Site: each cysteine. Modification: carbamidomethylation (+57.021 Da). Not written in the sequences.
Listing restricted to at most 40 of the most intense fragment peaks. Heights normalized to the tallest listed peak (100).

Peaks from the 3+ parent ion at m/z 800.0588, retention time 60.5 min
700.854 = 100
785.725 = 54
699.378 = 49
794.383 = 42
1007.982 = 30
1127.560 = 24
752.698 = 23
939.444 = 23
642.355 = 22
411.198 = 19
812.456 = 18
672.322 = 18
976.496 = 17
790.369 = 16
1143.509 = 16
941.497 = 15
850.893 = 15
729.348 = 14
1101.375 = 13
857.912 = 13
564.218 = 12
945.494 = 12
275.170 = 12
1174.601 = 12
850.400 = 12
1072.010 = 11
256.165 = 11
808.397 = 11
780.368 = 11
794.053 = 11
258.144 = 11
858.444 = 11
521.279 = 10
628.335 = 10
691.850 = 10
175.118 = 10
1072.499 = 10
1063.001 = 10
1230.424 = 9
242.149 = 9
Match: (carb)-VLQHYQESDKGEELGPGNVQK
Certainty: 99%
Alternatives: none in contention
Chemical formula: C102H160N30O37 | Share of listed intensity explained: 55% | From protein: Mitochondrial carrier homolog 2 (MTCH2, Q9Y6C9) | Neutral mass: 2397.155 Da
Peak assignments: int. LQ 242.149, b2 256.165, y2-NH3 258.144, y2 275.170, b4 521.279, y12^2 628.335, y6 642.355, y18^3 672.322, y7 699.378, b12^2 729.348, y20^3 752.698, parent-H2O^3 794.053, parent-NH3^3 794.383, y8 812.456, b14^2 850.400, y16^2 857.912, y17^2 939.444, y9 941.497, y18^2 1007.982, y19-H2O^2 1063.001, y19^2 1072.010, y11 1127.560, b9 1143.509

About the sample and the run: The sample analysed here came from Homo sapiens. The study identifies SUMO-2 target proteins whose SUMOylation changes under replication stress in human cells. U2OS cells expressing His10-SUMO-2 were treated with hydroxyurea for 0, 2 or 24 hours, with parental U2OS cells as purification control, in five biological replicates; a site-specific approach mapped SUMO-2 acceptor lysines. Sample conditions: strain: U2OS; extract: His10-SUMO-2 conjugate purification (denaturing). Protein digestion was performed with trypsin. MS/MS fragmentation: HCD.